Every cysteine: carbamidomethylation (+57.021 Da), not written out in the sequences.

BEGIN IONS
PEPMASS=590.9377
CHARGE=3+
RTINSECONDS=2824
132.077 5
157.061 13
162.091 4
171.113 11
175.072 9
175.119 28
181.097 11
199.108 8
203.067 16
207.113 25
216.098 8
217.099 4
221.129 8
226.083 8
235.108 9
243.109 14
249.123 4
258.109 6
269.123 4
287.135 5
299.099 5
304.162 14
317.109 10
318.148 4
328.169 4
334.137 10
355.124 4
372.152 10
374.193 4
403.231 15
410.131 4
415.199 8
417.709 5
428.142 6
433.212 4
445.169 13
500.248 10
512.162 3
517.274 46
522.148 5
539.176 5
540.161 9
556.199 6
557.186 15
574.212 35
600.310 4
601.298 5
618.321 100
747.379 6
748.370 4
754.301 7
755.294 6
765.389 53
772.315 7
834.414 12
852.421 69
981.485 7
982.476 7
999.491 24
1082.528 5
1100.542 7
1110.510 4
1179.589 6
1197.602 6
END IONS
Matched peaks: {"175.119": "y1", "304.162": "y2", "403.231": "y3", "517.274": "y4", "618.321": "y5", "765.389": "y6", "852.421": "y7", "999.491": "y8", "500.248": "y8++", "1100.542": "y9", "1197.602": "y10", "203.067": "b2", "317.109": "b3", "445.169": "b4", "574.212": "b5", "772.315": "b7", "287.135": "y2-NH3", "600.310": "y5-H2O", "601.298": "y5-NH3", "747.379": "y6-H2O", "748.370": "y6-NH3", "374.193": "y6-H2O++", "834.414": "y7-H2O", "417.709": "y7-H2O++", "981.485": "y8-H2O", "1082.528": "y9-H2O", "1179.589": "y10-H2O", "299.099": "b3-H2O", "428.142": "b4-NH3", "556.199": "b5-H2O", "557.186": "b5-NH3", "754.301": "b7-H2O", "175.072": "a2", "171.113": "internal PT-CO", "181.097": "internal PT-H2O", "199.108": "internal PT", "207.113": "internal FS-CO", "216.098": "internal TN", "217.099": "internal FS-H2O", "221.129": "internal TF-CO", "235.108": "internal FS", "243.109": "internal NQ", "249.123": "internal TF", "258.109": "internal QE", "372.152": "internal NQE", "433.212": "internal PTFS"}
Sequences that fit:
#1 SDNQEPTFSFTNVER (99%)
Modifications: none
Calculated mass: 1769.7857 Da
Measured neutral mass: 1769.791 Da

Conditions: Digestion was done with trypsin. These are HCD spectra.